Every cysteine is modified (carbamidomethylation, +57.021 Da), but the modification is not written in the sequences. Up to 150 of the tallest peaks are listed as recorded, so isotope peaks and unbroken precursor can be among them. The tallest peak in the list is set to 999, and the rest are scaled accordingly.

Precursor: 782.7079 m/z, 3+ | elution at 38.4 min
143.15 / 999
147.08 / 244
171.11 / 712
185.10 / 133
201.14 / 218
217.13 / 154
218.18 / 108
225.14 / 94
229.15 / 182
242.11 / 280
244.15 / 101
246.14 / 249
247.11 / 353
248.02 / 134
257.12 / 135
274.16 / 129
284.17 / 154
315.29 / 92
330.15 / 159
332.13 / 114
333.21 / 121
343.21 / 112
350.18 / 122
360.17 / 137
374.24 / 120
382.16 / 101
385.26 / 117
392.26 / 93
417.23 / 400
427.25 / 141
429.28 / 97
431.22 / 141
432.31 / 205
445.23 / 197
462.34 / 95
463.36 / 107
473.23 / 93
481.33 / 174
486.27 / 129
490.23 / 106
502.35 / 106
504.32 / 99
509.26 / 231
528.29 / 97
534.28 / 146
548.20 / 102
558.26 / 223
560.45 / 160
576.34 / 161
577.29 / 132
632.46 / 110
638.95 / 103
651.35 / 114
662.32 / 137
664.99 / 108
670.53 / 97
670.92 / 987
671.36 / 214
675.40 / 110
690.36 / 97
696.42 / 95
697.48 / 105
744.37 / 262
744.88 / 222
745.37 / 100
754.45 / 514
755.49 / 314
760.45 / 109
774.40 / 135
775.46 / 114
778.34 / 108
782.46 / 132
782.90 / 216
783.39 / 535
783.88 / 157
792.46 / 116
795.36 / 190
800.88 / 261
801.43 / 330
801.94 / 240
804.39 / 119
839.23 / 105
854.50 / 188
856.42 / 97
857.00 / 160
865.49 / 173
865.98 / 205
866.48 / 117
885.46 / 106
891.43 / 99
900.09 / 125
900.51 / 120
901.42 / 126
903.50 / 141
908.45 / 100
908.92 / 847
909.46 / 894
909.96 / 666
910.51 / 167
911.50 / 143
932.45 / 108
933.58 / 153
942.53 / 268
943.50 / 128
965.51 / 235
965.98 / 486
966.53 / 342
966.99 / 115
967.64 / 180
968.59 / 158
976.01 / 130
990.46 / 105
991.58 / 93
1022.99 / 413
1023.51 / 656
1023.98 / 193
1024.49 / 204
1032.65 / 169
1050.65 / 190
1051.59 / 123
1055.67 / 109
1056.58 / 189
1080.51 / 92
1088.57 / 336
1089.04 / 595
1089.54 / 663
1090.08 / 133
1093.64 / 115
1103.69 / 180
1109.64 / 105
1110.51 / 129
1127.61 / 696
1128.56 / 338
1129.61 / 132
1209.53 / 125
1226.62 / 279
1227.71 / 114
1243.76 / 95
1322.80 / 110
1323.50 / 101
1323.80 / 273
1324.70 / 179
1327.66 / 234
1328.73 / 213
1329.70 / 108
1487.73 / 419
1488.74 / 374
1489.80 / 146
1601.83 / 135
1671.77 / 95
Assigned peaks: {"143.15": "a2", "147.08": "y1", "171.11": "b2", "229.15": "y2-NH3", "246.14": "y2", "274.16": "a3", "284.17": "b3-H2O", "417.23": "b4", "432.31": "y3", "502.35": "a5", "560.45": "y4", "690.36": "b12++", "697.48": "y5", "744.37": "y12++", "754.45": "y6", "755.49": "y6 13C", "800.88": "y13++", "865.49": "y14++", "908.92": "y15++", "965.51": "y16++", "1022.99": "y17++", "1088.57": "y18++", "1110.51": "y9-NH3", "1127.61": "y9", "1128.56": "y9 13C", "1226.62": "y10", "1227.71": "y10 13C", "1327.66": "y11", "1328.73": "y11 13C", "1487.73": "y12", "1488.74": "y12 13C"}
Proposed peptides:
1. AVMDISEICTVCNVGHQWVK (confidence 99%)
Monoisotopic mass: 2345.0966 Da
Bonds covered: 17 of 19
Protein: Uncharacterized protein (Nmar_0688, A9A495)

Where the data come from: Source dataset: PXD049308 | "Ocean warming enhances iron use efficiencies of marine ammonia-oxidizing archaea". The origin of the sample is Nitrosopumilus maritimus SCM1. Sample details: strain: SCM1; material: whole cells; medium: trace metal clean medium with 1 mM ammonia. Protease for the digest: trypsin. Mass spectrometer used: Orbitrap Fusion. Fragment masses are of low resolution, good to about 0.5 m/z.